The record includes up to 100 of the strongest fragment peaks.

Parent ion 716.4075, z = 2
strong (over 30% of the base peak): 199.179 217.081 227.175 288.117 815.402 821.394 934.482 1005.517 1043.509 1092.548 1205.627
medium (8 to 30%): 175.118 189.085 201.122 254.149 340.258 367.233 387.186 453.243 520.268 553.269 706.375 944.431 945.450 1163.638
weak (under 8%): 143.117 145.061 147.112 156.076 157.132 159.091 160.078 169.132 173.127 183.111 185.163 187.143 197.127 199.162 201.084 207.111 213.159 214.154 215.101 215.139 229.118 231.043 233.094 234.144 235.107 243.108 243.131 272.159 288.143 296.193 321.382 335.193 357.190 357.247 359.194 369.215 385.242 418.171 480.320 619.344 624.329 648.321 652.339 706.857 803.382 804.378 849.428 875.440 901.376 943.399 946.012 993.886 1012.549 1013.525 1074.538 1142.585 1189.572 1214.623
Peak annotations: 147.112: y1 +K, 234.144: y2 +S, 335.193: y3 +T, 520.268: y5 +NA, 619.344: y6 +V, 706.375: y7 +S, 821.394: y8 +D, 934.482: y9 +I, 1005.517: y10 +A, 1092.548: y11 +S, 1205.627: y12 +L, 227.175: b2 +LL, 340.258: b3 +L, 803.382: y8-18, 804.378: y8-17, 1074.538: y11-18, 480.320: b5-18, 199.179: a2, 173.127: internal LS-28, 183.111: internal LS-18, 189.085: internal TS, 201.122: internal LS, 229.118: internal ID, 254.149: internal LSA-18, 272.159: internal LSA, 385.242: internal LLSA, 387.186: internal SAID
Sequence: LLLSAIDSVNATSK (confidence 99%)
Chemical formula: C62H110N16O22; Precursor error: +1.7 ppm; Explained intensity: 59%; Bond coverage: 11 of 13; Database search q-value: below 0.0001; Protein: 28S rRNA (cytosine(4447)-C(5))-methyltransferase (NOP2, P46087); Position in protein: 494-507; Measured neutral mass: 1430.800 Da; Peptide ends: one end was not made by the enzyme

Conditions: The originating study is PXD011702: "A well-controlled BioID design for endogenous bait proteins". Biological source: Homo sapiens. Sample details: strain: HCT116; material: cells; treatment: doxorubicin and biotin; dose: doxorubicin 1 µM; biotin 50 µM; time: 24 h; medium: McCoy's 5A with dialyzed FBS; extract: streptavidin enrichment of biotinylated proteins. Digestion protease: trypsin. The experiment used Q Exactive as its mass spectrometer. Peaks come from MaxQuant's processed lists, in which most multiply charged fragments are given as 1+.